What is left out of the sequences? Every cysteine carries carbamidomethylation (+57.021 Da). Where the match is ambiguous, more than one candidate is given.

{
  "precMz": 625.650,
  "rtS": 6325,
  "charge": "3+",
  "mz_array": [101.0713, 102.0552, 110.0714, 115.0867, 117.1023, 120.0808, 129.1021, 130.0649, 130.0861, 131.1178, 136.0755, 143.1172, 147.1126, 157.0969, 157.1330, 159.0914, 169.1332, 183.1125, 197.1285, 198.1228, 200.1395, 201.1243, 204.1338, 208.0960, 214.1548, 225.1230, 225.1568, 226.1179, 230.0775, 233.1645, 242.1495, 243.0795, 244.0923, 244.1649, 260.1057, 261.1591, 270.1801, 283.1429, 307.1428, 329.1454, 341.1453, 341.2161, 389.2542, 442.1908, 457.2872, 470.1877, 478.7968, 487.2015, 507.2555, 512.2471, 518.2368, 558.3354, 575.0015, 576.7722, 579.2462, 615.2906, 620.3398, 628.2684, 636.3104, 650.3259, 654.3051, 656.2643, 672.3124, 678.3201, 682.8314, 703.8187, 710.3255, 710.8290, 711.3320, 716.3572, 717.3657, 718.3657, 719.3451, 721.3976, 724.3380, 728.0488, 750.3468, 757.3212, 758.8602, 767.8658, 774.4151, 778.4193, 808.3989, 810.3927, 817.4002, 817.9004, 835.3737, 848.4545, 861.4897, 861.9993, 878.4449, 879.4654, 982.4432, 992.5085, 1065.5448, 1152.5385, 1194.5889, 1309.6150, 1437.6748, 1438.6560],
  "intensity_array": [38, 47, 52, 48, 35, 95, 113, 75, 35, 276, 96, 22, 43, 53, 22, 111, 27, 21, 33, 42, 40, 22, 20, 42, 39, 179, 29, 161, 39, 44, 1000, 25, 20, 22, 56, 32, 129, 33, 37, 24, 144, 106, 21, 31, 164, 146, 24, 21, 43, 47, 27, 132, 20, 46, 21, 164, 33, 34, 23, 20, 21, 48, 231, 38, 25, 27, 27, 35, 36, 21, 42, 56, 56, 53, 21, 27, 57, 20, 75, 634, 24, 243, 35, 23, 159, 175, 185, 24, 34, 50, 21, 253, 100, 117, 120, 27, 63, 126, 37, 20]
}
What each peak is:
147.1126: y1 +K
204.1338: y2 +G
457.2872: y4 +PR
558.3354: y5 +T
721.3976: y6 +Y
778.4193: y7 +G
879.4654: y8 +T
1065.5448: y9 +W
1194.5889: y10 +E
1309.6150: y11 +D
1437.6748: y12 +Q
719.3451: y12++
767.8658: y13++ +P
512.2471: y13+++
817.4002: y14++ +V
242.1495: b2 +LQ
341.2161: b3 +V
810.3927: b7
129.1021: y1-H2O
130.0861: y1-NH3
710.8290: y12-NH3++
758.8602: y13-H2O++
808.3989: y14-H2O++
225.1230: b2-NH3
214.1548: a2
169.1332: internal VP-CO
197.1285: internal VP
198.1228: internal PQ-CO
226.1179: internal PQ
244.0923: internal QD
341.1453: internal PQD
470.1877: internal PQDE
656.2643: internal PQDEW
101.0713: imm Q
102.0552: imm E
136.0755: imm Y
159.0914: imm W
711.3320: y12-NH3++ isotope
817.9004: y14++ isotope
Interpretation: LQVPQDEWTGYTPRGK (0.99)
Elemental formula: C84H127N23O26
Calculated monoisotopic mass: 1873.9323 Da
Share of listed intensity explained: 62%
Cleavage: one end was not made by the enzyme

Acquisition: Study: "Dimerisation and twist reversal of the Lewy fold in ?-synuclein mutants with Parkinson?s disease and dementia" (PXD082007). The sample under study is from Homo sapiens. Conditions of this sample: material: brain; extract: sarkosyl-insoluble fraction; method: label-free LC-MS/MS, Q Exactive Plus. Proteolysis was carried out with trypsin. Fragmentation was carried out by HCD.